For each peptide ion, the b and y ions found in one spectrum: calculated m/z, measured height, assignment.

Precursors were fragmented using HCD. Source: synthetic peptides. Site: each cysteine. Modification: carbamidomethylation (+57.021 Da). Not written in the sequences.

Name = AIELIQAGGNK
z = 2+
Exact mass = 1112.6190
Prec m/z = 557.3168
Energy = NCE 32
	147.113  89 [y1]
	185.128  874 [b2]
	261.156  48 [y2]
	287.651  19 [y6(2+)]
	314.171  666 [b3]
	318.177  84 [y3]
	344.193  57 [y7(2+)]
	375.199  300 [y4]
	427.255  331 [b4]
	446.236  483 [y5]
	540.339  37 [b5]
	574.294  566 [y6]
	687.378  824 [y7]
	800.462  607 [y8]
	929.505  1000 [y9]

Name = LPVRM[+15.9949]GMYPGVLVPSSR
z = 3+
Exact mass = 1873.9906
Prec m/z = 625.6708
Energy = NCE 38
	175.119  123 [y1]
	211.144  47 [b2]
	223.622  130 [y4(2+)]
	262.151  39 [y2]
	310.213  11 [b3]
	349.183  70 [y3]
	401.209  60 [b7(2+)]
	446.236  1000 [y4]
	456.269  14 [y9(2+)]
	466.314  51 [b4]
	482.741  35 [b8(2+)]
	545.304  411 [y5]
	559.778  54 [b10(2+)]
	658.388  621 [y6]
	705.349  10 [y13(2+)]
	757.457  125 [y7]
	801.411  205 [b7]
	814.478  331 [y8]
	832.934  13 [y15(2+)]
	881.461  43 [y16(2+)]
	911.531  315 [y9]
	964.474  216 [b8]
	1074.594  13 [y10]
	1118.549  110 [b10]
	1217.617  59 [b11]

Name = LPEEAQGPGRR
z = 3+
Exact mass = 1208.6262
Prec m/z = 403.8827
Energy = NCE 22
	175.119  11 [y1]
	211.144  46 [b2]
	271.662  12 [y5(2+)]
	335.691  8 [y6(2+)]
	371.209  45 [y7(2+)]
	435.731  103 [y8(2+)]
	500.252  419 [y9(2+)]
	540.266  19 [b5]
	548.778  1000 [y10(2+)]

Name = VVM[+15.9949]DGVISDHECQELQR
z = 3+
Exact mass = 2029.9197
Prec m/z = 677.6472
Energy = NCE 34
	175.119  437 [y1]
	199.144  678 [b2]
	303.178  145 [y2]
	346.180  129 [b3]
	416.262  340 [y3]
	518.228  72 [b5]
	545.304  198 [y4]
	550.251  670 [y8(2+)]
	607.765  214 [y9(2+)]
	651.281  970 [y10(2+)]
	673.363  226 [y5]
	707.823  978 [y11(2+)]
	757.357  79 [y12(2+)]
	785.868  896 [y13(2+)]
	833.393  918 [y6]
	843.381  756 [y14(2+)]
	916.899  512 [y15(2+)]
	962.436  841 [y7]
	1099.495  736 [y8]
	1214.522  374 [y9]
	1301.554  1000 [y10]
	1414.638  445 [y11]

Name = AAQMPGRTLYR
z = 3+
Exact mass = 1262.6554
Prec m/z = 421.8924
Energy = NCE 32
	136.074  59 [Y immonium]
	143.081  199 [b2]
	175.119  232 [y1]
	271.140  78 [b3]
	338.182  31 [y2]
	354.711  10 [y5(2+)]
	383.222  69 [y6(2+)]
	402.181  2 [b4]
	431.748  1000 [y7(2+)]
	451.266  21 [y3]
	497.269  630 [y8(2+)]
	561.298  726 [y9(2+)]
	596.816  299 [y10(2+)]
	765.437  4 [y6]
	862.489  28 [y7]

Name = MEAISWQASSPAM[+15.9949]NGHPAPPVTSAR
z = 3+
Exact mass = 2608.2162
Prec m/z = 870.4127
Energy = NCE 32
	175.119  50 [y1]
	261.090  400 [b2]
	332.127  571 [b3]
	333.188  32 [y3]
	364.208  24 [y7(2+)]
	434.236  33 [y4]
	445.212  34 [b4]
	532.244  28 [b5]
	630.357  39 [y6]
	675.833  23 [y13(2+)]
	718.323  22 [b6]
	727.410  505 [y7]
	759.878  254 [y15(2+)]
	798.447  72 [y8]
	803.394  99 [y16(2+)]
	846.910  199 [y17(2+)]
	882.428  270 [y18(2+)]
	895.500  1000 [y9]
	946.458  99 [y19(2+)]
	1032.558  57 [y10]
	1039.497  96 [y20(2+)]
	1083.013  124 [y21(2+)]
	1089.580  66 [y11]
	1203.623  47 [y12]
	1518.748  41 [y15]

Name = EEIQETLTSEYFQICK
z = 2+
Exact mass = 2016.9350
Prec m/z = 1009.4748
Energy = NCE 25
	147.113  54 [y1]
	259.092  342 [b2]
	307.143  472 [y2]
	372.177  147 [b3]
	420.228  257 [y3]
	500.235  107 [b4]
	548.286  279 [y4]
	629.278  209 [b5]
	695.354  253 [y5]
	730.325  129 [b6]
	823.890  115 [y13(2+)]
	843.409  183 [b7]
	858.418  275 [y6]
	880.432  99 [y14(2+)]
	944.457  115 [b8]
	987.460  235 [y7]
	1074.492  631 [y8]
	1175.540  1000 [y9]
	1288.624  476 [y10]
	1323.595  63 [b11]
	1389.672  651 [y11]
	1518.714  510 [y12]
	1646.773  170 [y13]
	1711.806  48 [b14]

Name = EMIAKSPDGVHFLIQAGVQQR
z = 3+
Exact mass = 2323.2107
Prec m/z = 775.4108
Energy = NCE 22
	175.119  185 [y1]
	261.090  334 [b2]
	374.174  266 [b3]
	431.236  139 [y3]
	445.212  200 [b4]
	530.305  119 [y4]
	583.287  668 [b11(2+)]
	587.326  726 [y5]
	648.862  361 [y11(2+)]
	656.821  757 [b12(2+)]
	658.363  636 [y6]
	660.339  213 [b6]
	713.363  1000 [b13(2+)]
	726.907  620 [y13(2+)]
	769.905  823 [b14(2+)]
	786.422  889 [y7]
	832.947  247 [y15(2+)]
	833.935  514 [b15(2+)]
	869.453  450 [b16(2+)]
	872.418  269 [b8]
	876.463  723 [y16(2+)]
	899.506  630 [y8]
	940.510  224 [y17(2+)]
	947.498  110 [b18(2+)]
	976.029  539 [y18(2+)]
	1012.590  322 [y9]
	1159.658  251 [y10]

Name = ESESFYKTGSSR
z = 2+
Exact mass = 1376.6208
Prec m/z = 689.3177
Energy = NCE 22
	175.119  94 [y1]
	217.082  58 [b2]
	346.124  64 [b3]
	406.204  339 [y4]
	433.157  82 [b4]
	473.243  78 [y8(2+)]
	507.252  736 [y5]
	516.759  1000 [y9(2+)]
	580.225  136 [b5]
	581.280  562 [y10(2+)]
	624.796  839 [y11(2+)]
	635.347  570 [y6]
	743.288  217 [b6]
	798.410  783 [y7]
	871.383  168 [b7]
	945.479  273 [y8]
	972.431  137 [b8]
	1032.511  244 [y9]

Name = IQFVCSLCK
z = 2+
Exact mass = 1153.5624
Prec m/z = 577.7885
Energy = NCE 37
	147.113  108 [y1]
	242.150  737 [b2]
	307.143  1000 [y2]
	334.149  22 [y5(2+)]
	383.683  17 [y6(2+)]
	389.218  106 [b3]
	420.228  257 [y3]
	488.287  6 [b4]
	507.260  363 [y4]
	667.290  547 [y5]
	735.349  4 [b6]
	766.359  247 [y6]
	913.427  404 [y7]
	1041.486  30 [y8]

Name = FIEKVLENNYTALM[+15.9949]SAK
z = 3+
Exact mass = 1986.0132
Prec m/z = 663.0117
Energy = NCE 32
	147.113  530 [y1]
	261.160  335 [b2]
	305.182  174 [y3]
	390.202  129 [b3]
	452.217  193 [y4]
	565.301  340 [y5]
	617.366  145 [b5]
	625.824  78 [b10(2+)]
	636.339  589 [y6]
	730.450  123 [b6]
	737.386  1000 [y7]
	900.450  200 [y8]
	973.535  152 [b8]
	1087.578  205 [b9]

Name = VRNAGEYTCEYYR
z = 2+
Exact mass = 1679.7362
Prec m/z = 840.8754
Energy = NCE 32
	175.119  923 [y1]
	256.177  480 [b2]
	338.182  150 [y2]
	501.246  617 [y3]
	627.321  503 [b6]
	791.341  183 [y12(2+)]
	1051.463  186 [b9]
	1054.430  684 [y7]
	1180.505  972 [b10]
	1183.472  146 [y8]
	1240.494  595 [y9]
	1311.531  595 [y10]
	1343.568  542 [b11]
	1425.574  1000 [y11]
	1506.632  237 [b12]

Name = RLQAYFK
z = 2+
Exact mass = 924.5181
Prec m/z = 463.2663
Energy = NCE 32
	147.113  668 [y1]
	235.148  43 [b4(2+)]
	270.192  40 [b2]
	294.181  470 [y2]
	316.679  16 [b5(2+)]
	390.214  3 [b6(2+)]
	398.251  149 [b3]
	457.245  56 [y3]
	469.288  826 [b4]
	528.282  34 [y4]
	632.352  1000 [b5]
	656.340  12 [y5]
	769.424  18 [y6]
	779.420  381 [b6]

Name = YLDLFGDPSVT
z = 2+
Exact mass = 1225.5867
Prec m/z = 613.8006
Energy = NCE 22
	120.066  1000 [y1]
	219.134  255 [y2]
	277.155  257 [b2]
	392.182  406 [b3]
	403.219  652 [y4]
	505.266  331 [b4]
	518.246  104 [y5]
	575.267  286 [y6]
	652.334  401 [b5]
	722.336  243 [y7]
	824.383  662 [b7]
	1008.467  875 [b9]
	1107.536  986 [b10]